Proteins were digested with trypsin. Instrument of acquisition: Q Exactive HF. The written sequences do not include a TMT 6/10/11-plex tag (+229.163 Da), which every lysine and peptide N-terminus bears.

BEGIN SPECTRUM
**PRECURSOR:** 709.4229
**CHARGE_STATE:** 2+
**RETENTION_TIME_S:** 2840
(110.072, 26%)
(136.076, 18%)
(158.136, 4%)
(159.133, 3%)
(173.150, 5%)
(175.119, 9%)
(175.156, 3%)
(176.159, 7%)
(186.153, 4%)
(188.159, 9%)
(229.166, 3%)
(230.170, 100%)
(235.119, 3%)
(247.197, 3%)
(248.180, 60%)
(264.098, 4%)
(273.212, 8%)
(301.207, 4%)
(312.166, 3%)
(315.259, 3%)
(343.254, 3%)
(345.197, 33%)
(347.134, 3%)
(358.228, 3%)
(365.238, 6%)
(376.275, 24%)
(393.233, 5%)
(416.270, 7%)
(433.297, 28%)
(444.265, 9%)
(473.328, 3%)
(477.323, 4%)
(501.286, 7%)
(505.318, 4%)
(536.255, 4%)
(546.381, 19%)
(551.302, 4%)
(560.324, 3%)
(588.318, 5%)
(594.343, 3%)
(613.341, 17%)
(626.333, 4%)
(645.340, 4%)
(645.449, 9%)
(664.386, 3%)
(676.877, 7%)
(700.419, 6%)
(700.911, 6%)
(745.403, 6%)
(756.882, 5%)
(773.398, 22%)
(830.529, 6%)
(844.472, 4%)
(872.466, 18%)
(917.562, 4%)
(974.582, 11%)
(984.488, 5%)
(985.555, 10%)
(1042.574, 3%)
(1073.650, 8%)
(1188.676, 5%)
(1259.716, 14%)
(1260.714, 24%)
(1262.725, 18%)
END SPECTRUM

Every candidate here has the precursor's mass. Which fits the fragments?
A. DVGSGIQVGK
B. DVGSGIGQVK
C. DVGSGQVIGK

Selected: C, DVGSGQVIGK. Matched b and y fragment ions: 13 for A, 11 for B and 17 for C.

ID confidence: 0.99
Identified fragments: 376.275 (y1); 433.297 (y2); 546.381 (y3); 645.449 (y4); 830.529 (y6); 917.562 (y7); 974.582 (y8); 1073.650 (y9); 345.197 (b1); 444.265 (b2); 501.286 (b3); 588.318 (b4); 645.340 (b5); 773.398 (b6); 872.466 (b7); 985.555 (b8); 1042.574 (b9); 416.270 (a2); 560.324 (a4); 745.403 (a6); 844.472 (a7); 700.419 (prec-18(2+)); 700.911 (prec-17(2+)); 230.170 (cleaved tag)